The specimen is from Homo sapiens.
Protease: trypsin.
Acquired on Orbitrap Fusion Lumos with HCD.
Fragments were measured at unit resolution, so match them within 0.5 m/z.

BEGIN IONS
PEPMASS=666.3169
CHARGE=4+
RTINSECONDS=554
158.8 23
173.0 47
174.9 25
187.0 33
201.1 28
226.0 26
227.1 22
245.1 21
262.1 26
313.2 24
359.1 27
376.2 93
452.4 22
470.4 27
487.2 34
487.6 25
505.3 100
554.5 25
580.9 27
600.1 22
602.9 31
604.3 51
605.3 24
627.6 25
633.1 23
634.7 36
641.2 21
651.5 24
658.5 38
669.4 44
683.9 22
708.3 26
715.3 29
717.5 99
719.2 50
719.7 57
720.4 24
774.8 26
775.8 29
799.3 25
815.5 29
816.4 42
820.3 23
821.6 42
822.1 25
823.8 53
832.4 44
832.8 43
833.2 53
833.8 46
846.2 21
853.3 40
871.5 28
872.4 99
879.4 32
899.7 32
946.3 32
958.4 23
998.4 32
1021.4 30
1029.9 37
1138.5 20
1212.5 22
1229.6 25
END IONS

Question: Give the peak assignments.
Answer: 262.1 [y(2)], 376.2 [y(3)], 505.3 [y(4)], 604.3 [y(5)], 719.2 [y(6)], 717.5 [y(12) 2+], 774.8 [y(13) 2+], 832.4 [y(14) 2+], 821.6 [y(21) 3+], 201.1 [b(2)], 669.4 [b(6)], 871.5 [b(8)], 1229.6 [b(11)], 815.5 [b(14) 2+], 879.4 [b(15) 2+], 1029.9 [b(18) 2+], 245.1 [y(2)-NH3], 359.1 [y(3)-NH3], 605.3 [y(5) isotope]

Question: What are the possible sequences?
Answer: EALRQASDKDDRPFQGEDVENSR
Conf.: secure
Alternative assignments: n/a

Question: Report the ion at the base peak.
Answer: m/z 505.3 is due to y(4), that is, the last 4 residues (ENSR), charge 1+.

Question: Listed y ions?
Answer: y2, y3, y4, y5, y6, y12, y13, y14 and y21.

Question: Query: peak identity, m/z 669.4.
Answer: The peak at m/z 669.4 comes from b(6), that is, the first 6 residues (EALRQA), charge 1+.

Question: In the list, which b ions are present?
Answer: b2, b6, b8, b11, b14, b15 and b18.